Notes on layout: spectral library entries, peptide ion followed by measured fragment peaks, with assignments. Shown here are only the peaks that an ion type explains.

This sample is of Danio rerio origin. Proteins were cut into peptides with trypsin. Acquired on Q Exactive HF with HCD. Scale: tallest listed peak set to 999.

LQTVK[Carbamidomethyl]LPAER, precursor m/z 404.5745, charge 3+
- 472.252|999 = y4
- 175.120|679 = y1
- 435.272|494 = y7^2+
- 585.341|365 = y5
- 770.448|325 = y6
- 541.306|286 = y9-17^2+
- 242.150|281 = b2
- 158.093|221 = y1-17
Estimated confidence: 90%

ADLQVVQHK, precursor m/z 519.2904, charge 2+
- 129.103|999 = y1-18
- 610.369|859 = y5
- 147.113|589 = y1
- 511.302|472 = y4
- 110.072|470 = immonium H
- 284.171|384 = y2
- 738.424|329 = y6
- 721.403|328 = y6-17
- 130.087|327 = y1-17
- 187.071|327 = b2
- 300.156|242 = b3
- 426.259|216 = y7^2+
- 510.288|209 = parent-18^2+
- 266.162|193 = y2-18
- 159.077|175 = a2
Estimated confidence: 99%